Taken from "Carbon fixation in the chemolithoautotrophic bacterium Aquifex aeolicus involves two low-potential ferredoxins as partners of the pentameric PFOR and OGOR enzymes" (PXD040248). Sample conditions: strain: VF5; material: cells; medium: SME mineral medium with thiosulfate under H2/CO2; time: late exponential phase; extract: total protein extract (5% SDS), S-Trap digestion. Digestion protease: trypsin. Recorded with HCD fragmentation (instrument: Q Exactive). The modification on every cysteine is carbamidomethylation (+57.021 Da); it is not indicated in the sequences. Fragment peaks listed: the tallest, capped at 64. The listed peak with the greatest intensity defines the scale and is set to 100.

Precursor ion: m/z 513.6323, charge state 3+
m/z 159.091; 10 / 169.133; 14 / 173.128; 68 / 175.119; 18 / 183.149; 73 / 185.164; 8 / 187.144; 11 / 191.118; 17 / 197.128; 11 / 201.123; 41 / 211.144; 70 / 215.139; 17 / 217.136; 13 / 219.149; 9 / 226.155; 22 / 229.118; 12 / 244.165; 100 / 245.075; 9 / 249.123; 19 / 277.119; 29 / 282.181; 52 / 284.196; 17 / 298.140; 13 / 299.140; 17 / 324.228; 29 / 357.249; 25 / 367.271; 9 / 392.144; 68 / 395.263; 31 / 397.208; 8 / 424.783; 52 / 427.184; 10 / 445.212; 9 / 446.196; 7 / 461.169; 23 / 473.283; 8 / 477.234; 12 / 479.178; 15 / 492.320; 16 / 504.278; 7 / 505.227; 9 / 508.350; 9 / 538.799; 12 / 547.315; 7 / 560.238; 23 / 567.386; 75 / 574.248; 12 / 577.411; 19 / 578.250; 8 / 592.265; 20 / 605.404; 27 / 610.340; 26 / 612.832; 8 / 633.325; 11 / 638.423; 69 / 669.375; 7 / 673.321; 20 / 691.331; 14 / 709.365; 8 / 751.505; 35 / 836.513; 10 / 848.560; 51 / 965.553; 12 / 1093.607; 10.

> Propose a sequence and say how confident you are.
FEDISVPLAPLLPK [firm]

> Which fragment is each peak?
m/z 244.165: y2+
m/z 567.386: y5+
m/z 183.149: int. PL-CO
m/z 211.144: int. PL
m/z 638.423: y6+
m/z 173.128: int. IS-CO
m/z 392.144: b3+
m/z 282.181: int. PLA
m/z 424.783: y8++
m/z 848.560: y8+
m/z 201.123: int. IS
m/z 751.505: y7+
m/z 395.263: int. LAPL
m/z 324.228: int. PLL
m/z 277.119: b2+
m/z 605.404: int. PLAPLL
m/z 357.249: y3+
m/z 226.155: y2-H2O+
m/z 673.321: b6-H2O+
m/z 592.265: b5+
m/z 249.123: a2+
m/z 284.196: y5++
m/z 492.320: int. PLAPL
m/z 169.133: int. VP-CO
m/z 691.331: b6+
m/z 477.234: a4+
m/z 574.248: b5-H2O+
m/z 229.118: int. DI
m/z 197.128: int. VP
m/z 245.075: int. ED
m/z 505.227: b4+